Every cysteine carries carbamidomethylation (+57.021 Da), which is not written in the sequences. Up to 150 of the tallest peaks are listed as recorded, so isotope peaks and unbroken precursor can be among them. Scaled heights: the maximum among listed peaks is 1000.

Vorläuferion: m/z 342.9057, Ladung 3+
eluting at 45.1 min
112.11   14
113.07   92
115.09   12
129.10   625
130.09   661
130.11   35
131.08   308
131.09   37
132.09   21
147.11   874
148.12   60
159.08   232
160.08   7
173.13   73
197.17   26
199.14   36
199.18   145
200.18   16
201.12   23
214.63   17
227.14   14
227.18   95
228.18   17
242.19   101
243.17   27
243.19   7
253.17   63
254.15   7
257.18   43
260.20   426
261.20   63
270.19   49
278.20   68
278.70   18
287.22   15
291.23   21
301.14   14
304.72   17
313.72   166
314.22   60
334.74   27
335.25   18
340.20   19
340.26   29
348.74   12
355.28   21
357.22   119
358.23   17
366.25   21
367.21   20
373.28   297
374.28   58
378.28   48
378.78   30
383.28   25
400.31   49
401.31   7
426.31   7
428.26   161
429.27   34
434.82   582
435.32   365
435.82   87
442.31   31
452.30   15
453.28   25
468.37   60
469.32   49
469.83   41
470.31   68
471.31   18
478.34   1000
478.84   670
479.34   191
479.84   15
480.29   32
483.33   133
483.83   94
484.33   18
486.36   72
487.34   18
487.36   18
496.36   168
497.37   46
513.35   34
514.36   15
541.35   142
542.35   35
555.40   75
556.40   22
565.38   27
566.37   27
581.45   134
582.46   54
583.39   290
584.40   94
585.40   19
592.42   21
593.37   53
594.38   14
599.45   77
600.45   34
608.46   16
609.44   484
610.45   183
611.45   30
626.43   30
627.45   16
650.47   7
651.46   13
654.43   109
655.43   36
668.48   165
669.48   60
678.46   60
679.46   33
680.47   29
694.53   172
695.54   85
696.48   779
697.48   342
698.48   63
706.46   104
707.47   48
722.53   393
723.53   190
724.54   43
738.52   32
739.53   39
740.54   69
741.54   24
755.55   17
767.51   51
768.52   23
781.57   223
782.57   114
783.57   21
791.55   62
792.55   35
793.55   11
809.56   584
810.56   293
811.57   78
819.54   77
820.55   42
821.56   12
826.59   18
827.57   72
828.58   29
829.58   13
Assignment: ASLRLLLLK (99%)
Elemental formula: C48H91N13O11; Calculated mass: 1025.6961 Da; Matched intensity: 54%; Backbone bonds with an ion: 8 of 8; Source protein: NCK-interacting protein with SH3 domain (NCKIPSD, Q9NZQ3); Residues: 454-462; Organism: Homo sapiens; Observed mass: 1025.695 Da; Stretches of unproven order: none
Ion assignments: 129.10 -> y1-H2O, 130.09 -> y1-NH3, 130.11 -> y1-H2O M+1, 131.08 -> a2, 131.09 -> y1-NH3 M+1, 132.09 -> a2 M+1, 147.11 -> y1, 148.12 -> y1 M+1, 159.08 -> b2, 160.08 -> b2 M+1, 173.13 -> internal SL-CO, 199.18 -> internal LL-CO, 200.18 -> internal LL-CO M+1, 201.12 -> internal SL, 214.63 -> b4++, 227.18 -> internal LL, 228.18 -> internal LL M+1, 242.19 -> y2-H2O, 243.17 -> y2-NH3, 243.19 -> y2-H2O M+1, 254.15 -> b3-H2O, 260.20 -> y2, 261.20 -> y2 M+1, 270.19 -> internal LR, 340.26 -> internal LLL, 357.22 -> internal SLR, 358.23 -> internal SLR M+1, 373.28 -> y3, 374.28 -> y3 M+1, 378.28 -> y6++, 378.78 -> y6++ M+1, 383.28 -> internal LRL, 426.31 -> y7-NH3++, 428.26 -> b4, 429.27 -> b4 M+1, 434.82 -> y7++, 435.32 -> y7++ M+1, 435.82 -> y7++ M+2, 470.31 -> internal SLRL, 471.31 -> internal SLRL M+1, 478.34 -> y8++, 478.84 -> y8++ M+1, 479.34 -> y8++ M+2, 479.84 -> y8++ M+3, 486.36 -> y4, 496.36 -> internal LRLL, 497.37 -> internal LRLL M+1, 513.35 -> a5, 541.35 -> b5, 542.35 -> b5 M+1, 599.45 -> y5, 600.45 -> y5 M+1, 626.43 -> a6, 654.43 -> b6, 655.43 -> b6 M+1, 738.52 -> y6-NH3, 755.55 -> y6, 767.51 -> b7, 768.52 -> b7 M+1

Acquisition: The specimen is from Homo sapiens. Digestion protease: trypsin. Frag. method: HCD.